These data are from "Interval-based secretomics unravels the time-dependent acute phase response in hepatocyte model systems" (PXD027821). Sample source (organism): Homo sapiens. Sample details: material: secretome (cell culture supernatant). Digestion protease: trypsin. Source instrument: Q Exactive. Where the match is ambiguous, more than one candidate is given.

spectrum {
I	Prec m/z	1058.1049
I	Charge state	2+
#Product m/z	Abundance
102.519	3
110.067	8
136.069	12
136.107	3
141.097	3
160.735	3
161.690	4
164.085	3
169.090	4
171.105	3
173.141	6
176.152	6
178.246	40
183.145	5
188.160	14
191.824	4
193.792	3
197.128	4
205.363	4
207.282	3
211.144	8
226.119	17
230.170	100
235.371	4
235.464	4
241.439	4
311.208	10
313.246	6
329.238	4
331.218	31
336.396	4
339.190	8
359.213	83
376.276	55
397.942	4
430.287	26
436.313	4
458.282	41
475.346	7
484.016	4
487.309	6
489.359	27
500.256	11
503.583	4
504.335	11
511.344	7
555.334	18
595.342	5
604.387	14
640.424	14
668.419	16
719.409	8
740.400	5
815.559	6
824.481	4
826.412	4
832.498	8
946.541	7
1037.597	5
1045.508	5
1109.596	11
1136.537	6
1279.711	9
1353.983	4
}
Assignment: (+229.16)-EVPLPAGIYNLDDLK(+229.16)
Confidence in the match: 0.99
Modified residues: a TMT 6/10/11-plex tag on the N-terminus and a TMT 6/10/11-plex tag on K15 | Calculated mass: 2114.2029 Da | Bonds covered: 12 of 14 | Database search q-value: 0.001 | Protein's organism: Homo sapiens | Precursor neutral mass: 2114.195 Da
Peak annotations:
m/z 230.170: intact tag
m/z 359.213: b1
m/z 376.276: y1
m/z 458.282: b2
m/z 331.218: a1
m/z 489.359: y2
m/z 430.287: a2
m/z 555.334: b3
m/z 226.119: internal-PAG
m/z 668.419: b4
m/z 604.387: y3
m/z 640.424: a4
m/z 1109.596: y7
m/z 1279.711: y9
m/z 832.498: y5
m/z 719.409: y4
m/z 211.144: internal-PL
m/z 946.541: y6
m/z 197.128: internal-VP